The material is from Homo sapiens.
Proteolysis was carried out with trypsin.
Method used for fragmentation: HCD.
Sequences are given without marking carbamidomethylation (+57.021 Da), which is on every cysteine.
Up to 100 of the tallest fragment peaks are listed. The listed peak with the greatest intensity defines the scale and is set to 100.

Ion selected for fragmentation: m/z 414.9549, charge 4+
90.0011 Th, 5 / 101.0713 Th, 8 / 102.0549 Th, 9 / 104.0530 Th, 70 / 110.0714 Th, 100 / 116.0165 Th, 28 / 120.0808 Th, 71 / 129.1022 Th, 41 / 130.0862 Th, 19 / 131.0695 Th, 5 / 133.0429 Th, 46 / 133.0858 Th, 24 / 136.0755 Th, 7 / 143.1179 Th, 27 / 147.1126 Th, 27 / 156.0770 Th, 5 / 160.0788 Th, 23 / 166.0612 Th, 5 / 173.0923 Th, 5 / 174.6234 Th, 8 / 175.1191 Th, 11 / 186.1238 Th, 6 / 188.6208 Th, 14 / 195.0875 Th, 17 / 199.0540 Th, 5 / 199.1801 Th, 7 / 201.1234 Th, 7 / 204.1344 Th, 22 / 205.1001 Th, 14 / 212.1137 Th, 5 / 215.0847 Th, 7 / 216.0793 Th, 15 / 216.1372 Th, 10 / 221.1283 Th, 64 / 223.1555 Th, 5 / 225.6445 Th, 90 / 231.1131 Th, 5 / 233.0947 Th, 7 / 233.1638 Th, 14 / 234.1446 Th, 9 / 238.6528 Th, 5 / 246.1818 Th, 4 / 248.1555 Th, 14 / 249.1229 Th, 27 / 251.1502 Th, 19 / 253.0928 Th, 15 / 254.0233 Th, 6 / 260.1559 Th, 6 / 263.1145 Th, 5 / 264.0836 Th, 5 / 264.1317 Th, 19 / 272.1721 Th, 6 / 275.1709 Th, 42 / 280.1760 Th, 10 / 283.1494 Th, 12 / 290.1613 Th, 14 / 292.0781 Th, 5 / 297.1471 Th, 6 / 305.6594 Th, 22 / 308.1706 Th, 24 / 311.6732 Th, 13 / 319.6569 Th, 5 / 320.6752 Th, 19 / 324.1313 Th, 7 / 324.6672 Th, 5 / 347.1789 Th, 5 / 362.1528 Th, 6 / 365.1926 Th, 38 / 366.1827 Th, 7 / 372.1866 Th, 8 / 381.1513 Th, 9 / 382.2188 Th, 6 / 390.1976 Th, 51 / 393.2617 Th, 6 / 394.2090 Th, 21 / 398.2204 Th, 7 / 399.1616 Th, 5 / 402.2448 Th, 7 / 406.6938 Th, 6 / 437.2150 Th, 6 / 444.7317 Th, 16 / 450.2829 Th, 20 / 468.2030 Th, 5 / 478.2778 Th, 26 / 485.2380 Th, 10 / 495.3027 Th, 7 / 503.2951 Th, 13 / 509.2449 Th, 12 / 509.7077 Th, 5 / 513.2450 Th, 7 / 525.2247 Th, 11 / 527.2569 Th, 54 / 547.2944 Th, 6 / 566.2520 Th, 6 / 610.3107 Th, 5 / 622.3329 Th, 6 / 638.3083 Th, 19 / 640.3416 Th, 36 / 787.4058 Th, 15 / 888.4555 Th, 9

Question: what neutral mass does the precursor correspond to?
The expression (m/z − 1.00728) × 4 evaluates to 1655.790 Da.

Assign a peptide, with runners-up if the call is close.
GLHGICMTFLHN(+0.98)AGK
Estimated probability: 99%

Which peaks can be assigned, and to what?
104.0530 → imm M
110.0714 → imm H
120.0808 → imm F
129.1022 → y1-H2O
130.0862 → y1-NH3
133.0429 → imm C(cam)
143.1179 → a2
147.1126 → y1
186.1238 → y2-H2O
195.0875 → HG internal
204.1344 → y2
205.1001 → MT-CO internal
215.0847 → MT-H2O internal
221.1283 → TF-CO internal
223.1555 → LH-CO internal
231.1131 → TF-H2O internal
233.0947 → MT internal
249.1229 → TF internal
251.1502 → LH internal
253.0928 → HN(+0.98) internal
264.0836 → CM-CO internal
264.1317 → y5^2
275.1709 → y3
280.1760 → a3
290.1613 → b3-H2O
292.0781 → CM internal
308.1706 → b3
319.6569 → b6^2
320.6752 → y6^2
324.1313 → HN(+0.98)A internal
347.1789 → b4-H2O
365.1926 → b4
372.1866 → y4-H2O
381.1513 → HN(+0.98)AG internal
390.1976 → y4
394.2090 → y7^2
398.2204 → FLH internal
437.2150 → LHN(+0.98)A internal
444.7317 → y8^2
450.2829 → a5
468.2030 → HGIC internal
478.2778 → b5
513.2450 → FLHN(+0.98) internal
527.2569 → y5
610.3107 → a6
638.3083 → b6
640.3416 → y6
787.4058 → y7
888.4555 → y8

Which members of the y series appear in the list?
y1, y2, y3, y4, y5, y6, y7 and y8.

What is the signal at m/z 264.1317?
For m/z 264.1317, the assignment is y5^2: the last 5 residues (HNAGK), charge 2+.